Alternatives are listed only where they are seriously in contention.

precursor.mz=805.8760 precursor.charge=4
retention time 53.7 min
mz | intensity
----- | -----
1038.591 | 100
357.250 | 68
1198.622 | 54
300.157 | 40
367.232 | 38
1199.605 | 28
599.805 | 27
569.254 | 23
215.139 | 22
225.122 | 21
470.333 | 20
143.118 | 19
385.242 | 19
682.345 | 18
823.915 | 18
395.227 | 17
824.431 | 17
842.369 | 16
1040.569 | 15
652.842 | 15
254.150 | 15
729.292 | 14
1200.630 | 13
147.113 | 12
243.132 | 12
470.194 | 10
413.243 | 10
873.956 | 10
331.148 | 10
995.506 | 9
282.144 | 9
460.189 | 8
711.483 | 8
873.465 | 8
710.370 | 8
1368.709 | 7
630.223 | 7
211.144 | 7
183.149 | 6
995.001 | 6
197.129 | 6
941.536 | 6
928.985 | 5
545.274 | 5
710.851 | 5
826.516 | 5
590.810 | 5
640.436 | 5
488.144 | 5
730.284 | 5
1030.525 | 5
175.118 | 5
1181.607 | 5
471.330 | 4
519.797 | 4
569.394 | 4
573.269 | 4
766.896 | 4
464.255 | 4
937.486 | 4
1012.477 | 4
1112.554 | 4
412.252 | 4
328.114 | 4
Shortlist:
#1 ASSENC[+57.0215]YSVYADQVNIDYLMNRPQNLR: 90%
Modifications: carbamidomethylation on C6
Formula: C136H210N40O47S2
Monoisotopic mass: 3219.4713 Da
Share of listed intensity explained: 10%
Bonds covered: 9 of 26
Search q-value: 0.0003
Species: Homo sapiens
Neutral mass: 3219.475 Da
Ions assigned:
y1: 175.118
y10++: 652.842
y11++: 710.370
y12++: 766.896
y13++: 823.915
y14++: 873.465
y15++: 937.486
y16++: 995.001
y17++: 1030.525
y15-NH3++: 928.985
y16++ iso1: 995.506
Looks chimeric with: ELGIC[+57.0215]PDDAAVIPIK [z=2] - y1 147.113, b2 243.132, b3 300.157, y3 357.250, y4 470.333, b5 573.269, y6 640.436, y13 1368.709

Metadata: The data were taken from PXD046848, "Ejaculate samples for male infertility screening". The specimen is from Homo sapiens. Experimental condition: material: spermatozoa; clinical group: healthy normozoospermic fertile. The peptides result from digestion with trypsin. Acquired on Q Exactive HF.